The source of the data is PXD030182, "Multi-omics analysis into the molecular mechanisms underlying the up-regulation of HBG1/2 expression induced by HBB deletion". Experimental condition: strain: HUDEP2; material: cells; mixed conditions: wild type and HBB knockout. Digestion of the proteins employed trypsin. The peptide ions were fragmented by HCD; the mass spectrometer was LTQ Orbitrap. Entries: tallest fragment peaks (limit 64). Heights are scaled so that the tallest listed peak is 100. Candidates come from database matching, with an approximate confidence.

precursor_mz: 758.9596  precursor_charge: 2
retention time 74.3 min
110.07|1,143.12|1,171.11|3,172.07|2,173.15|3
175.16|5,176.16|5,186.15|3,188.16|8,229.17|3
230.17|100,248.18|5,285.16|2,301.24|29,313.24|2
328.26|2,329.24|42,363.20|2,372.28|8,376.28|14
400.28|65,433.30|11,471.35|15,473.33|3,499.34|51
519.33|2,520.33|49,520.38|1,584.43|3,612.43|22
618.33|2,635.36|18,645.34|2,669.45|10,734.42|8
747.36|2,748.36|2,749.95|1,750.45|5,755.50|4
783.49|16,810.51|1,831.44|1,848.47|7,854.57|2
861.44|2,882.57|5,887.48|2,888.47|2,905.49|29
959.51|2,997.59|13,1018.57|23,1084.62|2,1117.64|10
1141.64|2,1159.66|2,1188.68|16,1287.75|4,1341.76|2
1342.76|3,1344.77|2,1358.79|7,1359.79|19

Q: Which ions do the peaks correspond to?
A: 376.28 [y1]; 433.30 [y2]; 520.33 [y3]; 635.36 [y4]; 734.42 [y5]; 848.47 [y6]; 905.49 [y7]; 1018.57 [y8]; 1117.64 [y9]; 1188.68 [y10]; 329.24 [b1]; 400.28 [b2]; 499.34 [b3]; 612.43 [b4]; 669.45 [b5]; 783.49 [b6]; 882.57 [b7]; 997.59 [b8]; 1084.62 [b9]; 1141.64 [b10]; 618.33 [y4-NH3]; 831.44 [y6-NH3]; 887.48 [y7-H2O]; 888.47 [y7-NH3]; 301.24 [a1]; 372.28 [a2]; 471.35 [a3]; 584.43 [a4]; 755.50 [a6]; 854.57 [a7]; 749.95 [p-H2O²⁺]; 750.45 [p-NH3²⁺]; 143.12 [internal AV-CO]; 171.11 [internal AV]; 172.07 [internal GN]; 285.16 [internal LGN]; 230.17 [cleaved tag]

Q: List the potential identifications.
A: [TMT6plex]-VAVLGNVDSGK[TMT6plex] - confident, 99%

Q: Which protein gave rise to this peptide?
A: GTP-binding protein 2 (GTPBP2, Q9BX10), residues 175 to 185.

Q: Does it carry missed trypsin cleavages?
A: The peptide contains none.